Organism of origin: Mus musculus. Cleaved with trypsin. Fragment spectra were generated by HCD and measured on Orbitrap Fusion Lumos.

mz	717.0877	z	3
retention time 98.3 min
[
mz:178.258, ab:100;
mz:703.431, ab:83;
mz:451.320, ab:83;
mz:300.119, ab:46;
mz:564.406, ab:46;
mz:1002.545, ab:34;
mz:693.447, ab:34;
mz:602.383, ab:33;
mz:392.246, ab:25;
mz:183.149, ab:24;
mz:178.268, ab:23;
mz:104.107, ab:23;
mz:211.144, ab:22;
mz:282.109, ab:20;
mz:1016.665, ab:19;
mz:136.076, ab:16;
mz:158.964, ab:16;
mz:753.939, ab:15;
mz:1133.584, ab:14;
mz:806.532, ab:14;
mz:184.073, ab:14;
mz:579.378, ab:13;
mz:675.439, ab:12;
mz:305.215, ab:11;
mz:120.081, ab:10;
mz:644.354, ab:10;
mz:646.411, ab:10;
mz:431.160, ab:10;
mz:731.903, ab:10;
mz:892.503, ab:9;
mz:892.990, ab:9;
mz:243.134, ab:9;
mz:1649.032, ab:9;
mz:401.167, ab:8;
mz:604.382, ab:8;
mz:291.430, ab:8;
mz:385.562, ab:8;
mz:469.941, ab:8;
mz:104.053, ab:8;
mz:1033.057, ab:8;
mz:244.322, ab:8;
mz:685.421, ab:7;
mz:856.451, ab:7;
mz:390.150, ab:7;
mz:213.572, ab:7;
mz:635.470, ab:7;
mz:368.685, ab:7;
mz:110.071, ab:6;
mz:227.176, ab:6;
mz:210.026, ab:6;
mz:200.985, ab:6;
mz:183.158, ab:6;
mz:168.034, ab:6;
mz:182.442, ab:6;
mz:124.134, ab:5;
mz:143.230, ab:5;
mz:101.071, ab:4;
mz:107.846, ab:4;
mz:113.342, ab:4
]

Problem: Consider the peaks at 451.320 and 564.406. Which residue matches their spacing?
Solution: The difference is 113.086, which corresponds to leucine or isoleucine (L/I), residue mass 113.084.

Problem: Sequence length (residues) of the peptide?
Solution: It contains 14 residues.

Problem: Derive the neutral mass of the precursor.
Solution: The m/z less the proton mass (1.00728), all multiplied by 3, is 2148.241 Da.

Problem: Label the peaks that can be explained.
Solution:
  451.320 y1 +K[TMTpro]
  564.406 y2 +L
  693.447 y3 +E
  806.532 y4 +L
  1016.665 y6 +PL
  392.246 b1 +[TMTpro]-S
  602.383 b3 +PL
  703.431 b4 +T
  1002.545 b7 +PSD
  1133.584 b8 +M
  675.439 y3-H2O
  685.421 b4-H2O
  183.149 internal-PL-CO
  211.144 internal-PL
  227.176 internal-LL
  243.134 internal-LE
  282.109 internal-PSD-H2O
  300.119 internal-PSD
  401.167 internal-TPSD
  431.160 internal-PSDM
  104.053 Imm-M
  305.215 tag ion

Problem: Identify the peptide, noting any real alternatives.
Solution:
* [TMTpro]-SPLTPSDMPLLELK[TMTpro]	0.99

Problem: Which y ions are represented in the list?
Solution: y1, y2, y3, y4 and y6.

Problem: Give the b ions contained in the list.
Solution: b1, b3, b4, b7 and b8.

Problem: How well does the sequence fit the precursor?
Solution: The mass error is +2.4 ppm, as the calculated m/z is 717.0860.

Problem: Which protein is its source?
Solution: Activating signal cointegrator 1 complex subunit 2 (Ascc2, Q91WR3), residues 230 to 243.